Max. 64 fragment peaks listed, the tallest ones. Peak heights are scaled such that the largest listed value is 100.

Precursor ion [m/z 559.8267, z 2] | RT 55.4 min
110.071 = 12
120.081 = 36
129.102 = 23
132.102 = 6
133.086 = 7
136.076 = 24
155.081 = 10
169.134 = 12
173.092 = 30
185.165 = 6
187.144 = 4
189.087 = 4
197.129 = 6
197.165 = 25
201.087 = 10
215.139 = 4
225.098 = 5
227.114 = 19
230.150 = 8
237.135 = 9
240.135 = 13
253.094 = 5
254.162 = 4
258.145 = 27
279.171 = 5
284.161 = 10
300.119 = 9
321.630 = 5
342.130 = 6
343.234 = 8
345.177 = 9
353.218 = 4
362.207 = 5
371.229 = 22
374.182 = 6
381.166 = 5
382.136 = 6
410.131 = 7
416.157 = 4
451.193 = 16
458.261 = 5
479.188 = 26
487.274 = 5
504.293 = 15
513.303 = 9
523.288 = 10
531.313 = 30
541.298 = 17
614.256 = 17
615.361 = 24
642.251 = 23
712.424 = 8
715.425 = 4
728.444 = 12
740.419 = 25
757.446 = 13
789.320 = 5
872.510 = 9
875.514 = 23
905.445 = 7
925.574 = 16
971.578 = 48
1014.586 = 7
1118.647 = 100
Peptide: SRFLPRPVF
Conf.: confident, 99%
Mods: none
Chemical formula: C54H83N15O11
Theoretical neutral mass: 1117.6396 Da
Matched intensity: 32%
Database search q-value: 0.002
Residues the ladder does not order: S1-R2, P5-R6, P7-F9
Peak annotations: 120.081 = imm F, 227.114 = b2-NH3+, 362.207 = y3+, 374.182 = b3-NH3+, 504.293 = b4+, 615.361 = y5+, 728.444 = y6+, 740.419 = b6-NH3+, 757.446 = b6+, 875.514 = y7+, 1014.586 = y8-NH3+, 1118.647 = prec+

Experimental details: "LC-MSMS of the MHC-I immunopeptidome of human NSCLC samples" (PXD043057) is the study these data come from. The sample comes from Homo sapiens. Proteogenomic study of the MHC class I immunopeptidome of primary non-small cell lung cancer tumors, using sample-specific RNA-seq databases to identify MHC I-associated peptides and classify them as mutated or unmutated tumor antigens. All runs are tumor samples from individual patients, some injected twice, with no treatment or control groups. Recorded for this sample: material: lung tumor tissue; clinical group: non-small cell lung carcinoma; extract: MHC class I immunoprecipitation (W6/32), eluted peptides. Undigested sample; no protease applied. The mass spectrometer was orbitrap.